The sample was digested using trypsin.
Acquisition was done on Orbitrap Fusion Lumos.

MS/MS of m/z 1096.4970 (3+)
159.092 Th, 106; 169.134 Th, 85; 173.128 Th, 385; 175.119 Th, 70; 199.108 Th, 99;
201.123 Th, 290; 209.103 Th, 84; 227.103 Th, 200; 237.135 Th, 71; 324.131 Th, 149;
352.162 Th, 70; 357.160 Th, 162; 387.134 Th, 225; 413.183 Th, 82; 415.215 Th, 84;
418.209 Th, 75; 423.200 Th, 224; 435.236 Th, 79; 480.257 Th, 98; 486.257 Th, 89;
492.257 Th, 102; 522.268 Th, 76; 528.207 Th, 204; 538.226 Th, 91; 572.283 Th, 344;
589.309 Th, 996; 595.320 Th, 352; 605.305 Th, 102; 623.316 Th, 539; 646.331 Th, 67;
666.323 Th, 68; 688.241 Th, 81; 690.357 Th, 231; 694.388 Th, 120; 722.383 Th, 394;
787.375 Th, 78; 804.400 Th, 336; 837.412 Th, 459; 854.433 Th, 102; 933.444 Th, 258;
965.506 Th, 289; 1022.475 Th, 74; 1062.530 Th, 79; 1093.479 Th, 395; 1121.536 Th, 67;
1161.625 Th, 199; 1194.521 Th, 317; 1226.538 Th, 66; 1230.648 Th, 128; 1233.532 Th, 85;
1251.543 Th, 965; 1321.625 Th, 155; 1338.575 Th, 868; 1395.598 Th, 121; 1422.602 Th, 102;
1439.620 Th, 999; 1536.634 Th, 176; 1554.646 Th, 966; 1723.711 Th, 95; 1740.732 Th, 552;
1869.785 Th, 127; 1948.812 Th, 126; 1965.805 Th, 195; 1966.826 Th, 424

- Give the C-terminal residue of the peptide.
  R = arginine.

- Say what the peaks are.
  159.092 immonium W
173.128 a2
175.119 y1
199.108 int. TP
201.123 b2
209.103 int. AH
227.103 int. PE
237.135 int. HV
324.131 int. DAH
352.162 int. HVD
357.160 int. PVC[Carbamidomethyl]
387.134 int. C[Carbamidomethyl]PE
413.183 int. PEW
415.215 b4
418.209 y3-NH3
423.200 int. VDAH
435.236 y3
480.257 int. HVDK
486.257 b5
492.257 y4
528.207 int. PEWD
572.283 y5-NH3
589.309 y5
595.320 a6
605.305 b6-H2O
623.316 b6
690.357 y6
694.388 a7
722.383 b7
787.375 y7-NH3
804.400 y7
837.412 b8
933.444 y8
965.506 b9
1093.479 y9
1161.625 b11
1194.521 y10
1233.532 y11-H2O
1251.543 y11
1338.575 y12
1422.602 y13-NH3
1439.620 y13
1536.634 y14-H2O
1554.646 y14
1723.711 y15-NH3
1740.732 y15
1869.785 y16
1948.812 y17-H2O
1966.826 y17

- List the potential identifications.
  SLVDAHVDKPVC[Carbamidomethyl]PEWDTSGTC[Carbamidomethyl]ENTPGPYR (confidence 99%)